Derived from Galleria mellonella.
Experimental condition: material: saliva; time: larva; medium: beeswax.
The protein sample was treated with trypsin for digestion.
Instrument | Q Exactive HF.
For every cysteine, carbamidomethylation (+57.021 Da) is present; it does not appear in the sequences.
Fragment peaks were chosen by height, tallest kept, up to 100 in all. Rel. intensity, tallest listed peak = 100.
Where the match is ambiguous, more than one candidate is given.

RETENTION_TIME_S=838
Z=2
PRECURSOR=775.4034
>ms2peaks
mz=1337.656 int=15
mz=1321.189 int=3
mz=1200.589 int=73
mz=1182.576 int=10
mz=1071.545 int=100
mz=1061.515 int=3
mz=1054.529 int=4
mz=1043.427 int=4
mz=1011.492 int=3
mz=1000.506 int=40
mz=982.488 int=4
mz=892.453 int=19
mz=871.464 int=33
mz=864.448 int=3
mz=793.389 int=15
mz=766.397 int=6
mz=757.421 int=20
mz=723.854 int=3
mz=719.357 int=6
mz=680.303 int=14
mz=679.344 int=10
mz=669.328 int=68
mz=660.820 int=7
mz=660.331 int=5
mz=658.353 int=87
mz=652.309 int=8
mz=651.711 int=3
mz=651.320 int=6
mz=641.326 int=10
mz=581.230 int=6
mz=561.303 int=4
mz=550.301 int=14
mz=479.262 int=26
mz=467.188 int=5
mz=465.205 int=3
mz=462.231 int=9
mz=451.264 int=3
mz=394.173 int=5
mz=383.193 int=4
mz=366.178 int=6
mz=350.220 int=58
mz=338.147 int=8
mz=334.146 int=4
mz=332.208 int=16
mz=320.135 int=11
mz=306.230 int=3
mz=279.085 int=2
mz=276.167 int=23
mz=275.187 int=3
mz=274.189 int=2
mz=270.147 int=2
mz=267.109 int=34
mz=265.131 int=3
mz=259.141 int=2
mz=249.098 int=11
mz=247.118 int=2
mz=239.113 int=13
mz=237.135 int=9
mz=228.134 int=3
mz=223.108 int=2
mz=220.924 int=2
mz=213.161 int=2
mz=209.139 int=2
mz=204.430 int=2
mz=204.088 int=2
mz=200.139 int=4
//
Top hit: LVHEAENVPVGETR
Estimated confidence: 0.99
Not ruled out: none close
Calculated mass: 1548.7896 Da
Mass error: +1.7 ppm
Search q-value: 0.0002
Measured neutral mass: 1548.792 Da
Marked peaks:
1071.545  y10
658.353  y6
1200.589  y11
669.328  y12(2+)
350.220  b3
1000.506  y9
267.109  HE internal
871.464  y8
479.262  b4
276.167  y2
757.421  y7
892.453  b8
332.208  b3-H2O
1337.656  y12
793.389  b7
550.301  b5
239.113  HE-CO internal
249.098  HE-H2O internal
320.135  HEA-H2O internal
641.326  y6-NH3
679.344  b6
1182.576  y11-H2O
462.231  y4
237.135  VH internal
338.147  HEA internal
660.820  y12-NH3(2+)
766.397  precursor-H2O(2+)
366.178  VHE internal
467.188  HEAE internal
383.193  PVGE internal
982.488  y9-H2O
561.303  y5
451.264  a4
259.141  y2-NH3
213.161  b2
209.139  VH-CO internal